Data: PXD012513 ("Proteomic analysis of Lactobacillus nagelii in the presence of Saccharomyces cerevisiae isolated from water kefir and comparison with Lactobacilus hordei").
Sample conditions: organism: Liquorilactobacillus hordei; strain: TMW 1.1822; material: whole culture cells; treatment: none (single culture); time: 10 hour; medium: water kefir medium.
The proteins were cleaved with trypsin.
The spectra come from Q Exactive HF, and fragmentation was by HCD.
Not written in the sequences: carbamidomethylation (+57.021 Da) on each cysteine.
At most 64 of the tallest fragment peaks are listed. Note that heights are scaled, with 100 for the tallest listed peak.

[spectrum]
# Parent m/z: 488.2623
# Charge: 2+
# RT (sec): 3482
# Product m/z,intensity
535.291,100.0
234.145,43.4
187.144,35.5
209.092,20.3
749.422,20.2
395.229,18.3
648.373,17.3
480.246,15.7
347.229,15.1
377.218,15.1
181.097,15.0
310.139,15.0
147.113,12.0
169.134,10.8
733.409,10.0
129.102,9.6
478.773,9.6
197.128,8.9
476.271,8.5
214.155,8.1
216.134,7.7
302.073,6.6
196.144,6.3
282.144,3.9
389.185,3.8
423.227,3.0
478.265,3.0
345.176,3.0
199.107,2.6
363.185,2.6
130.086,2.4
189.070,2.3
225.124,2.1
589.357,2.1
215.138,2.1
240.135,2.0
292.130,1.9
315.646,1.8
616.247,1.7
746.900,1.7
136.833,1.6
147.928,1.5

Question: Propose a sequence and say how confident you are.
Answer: EPTIGMISK - 0.99

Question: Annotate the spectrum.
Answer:
* 129.102 = y1-H2O
* 130.086 = y1-NH3
* 147.113 = y1
* 187.144 = internal TI-CO
* 189.070 = internal GM
* 197.128 = internal TI-H2O
* 199.107 = a2
* 209.092 = b2-H2O
* 215.138 = internal TI
* 216.134 = y2-H2O
* 234.145 = y2
* 310.139 = b3-H2O
* 347.229 = y3
* 389.185 = internal GMIS
* 423.227 = b4-H2O
* 478.265 = y4
* 480.246 = b5-H2O
* 535.291 = y5
* 648.373 = y6
* 749.422 = y7

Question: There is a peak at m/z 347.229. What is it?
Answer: m/z 347.229 is assigned as y3, that is, the last 3 residues (ISK), charge 1+.